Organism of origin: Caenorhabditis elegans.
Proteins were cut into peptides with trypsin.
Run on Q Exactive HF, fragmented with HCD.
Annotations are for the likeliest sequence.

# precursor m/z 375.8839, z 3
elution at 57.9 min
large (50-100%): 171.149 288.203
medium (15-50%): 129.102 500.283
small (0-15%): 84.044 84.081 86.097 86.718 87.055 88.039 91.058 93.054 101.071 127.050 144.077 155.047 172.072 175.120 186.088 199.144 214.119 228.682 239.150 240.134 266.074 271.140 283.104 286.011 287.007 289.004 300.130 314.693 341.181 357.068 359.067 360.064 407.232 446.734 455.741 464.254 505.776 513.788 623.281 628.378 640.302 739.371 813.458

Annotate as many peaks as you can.
84.044 = Q-NH3 immonium; 84.081 = K-NH3 immonium; 86.097 = L/I immonium; 87.055 = N immonium; 88.039 = D immonium; 101.071 = Q immonium; 144.077 = int. NG-CO; 171.149 = a2; 172.072 = int. NG; 175.120 = y1; 186.088 = int. GQ; 199.144 = b2; 214.119 = int. VN; 271.140 = int. VNG; 288.203 = y2; 300.130 = int. NGQ; 314.693 = y5^2; 341.181 = int. KPD; 407.232 = y7^2; 455.741 = y8-NH3^2; 464.254 = y8^2; 500.283 = y4; 513.788 = y9^2; 628.378 = y5; 813.458 = y7

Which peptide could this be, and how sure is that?
VVNGQKPDIR [99%]